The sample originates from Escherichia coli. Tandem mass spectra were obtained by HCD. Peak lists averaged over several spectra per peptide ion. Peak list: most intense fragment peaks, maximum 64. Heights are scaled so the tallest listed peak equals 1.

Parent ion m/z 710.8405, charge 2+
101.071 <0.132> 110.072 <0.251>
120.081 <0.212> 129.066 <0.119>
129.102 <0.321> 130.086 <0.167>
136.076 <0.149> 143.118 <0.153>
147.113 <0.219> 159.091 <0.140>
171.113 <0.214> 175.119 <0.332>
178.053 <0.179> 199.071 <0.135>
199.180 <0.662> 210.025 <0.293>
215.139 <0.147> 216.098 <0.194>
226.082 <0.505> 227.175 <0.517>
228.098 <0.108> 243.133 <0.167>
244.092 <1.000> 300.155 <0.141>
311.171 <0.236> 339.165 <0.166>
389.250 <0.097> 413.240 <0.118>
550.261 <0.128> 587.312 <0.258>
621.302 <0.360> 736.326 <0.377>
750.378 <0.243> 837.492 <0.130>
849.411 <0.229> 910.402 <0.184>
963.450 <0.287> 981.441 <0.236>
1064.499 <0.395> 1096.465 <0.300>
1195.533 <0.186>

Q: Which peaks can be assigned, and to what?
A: 175.119 [y1], 389.250 [y3], 550.261 [y4], 621.302 [y5], 736.326 [y6], 849.411 [y7], 963.450 [y8], 1064.499 [y9], 244.092 [b2], 226.082 [b2-H2O], 339.165 [b3-H2O], 216.098 [a2], 300.155 [int(LDA)]

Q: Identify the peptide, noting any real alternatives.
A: ENITNLDAC(+58.01)ITR, probability 99%

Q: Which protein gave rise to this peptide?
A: PTS system glucose-specific EIICB component (ptsG, P69786), residues 413 to 424.

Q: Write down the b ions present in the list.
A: b2.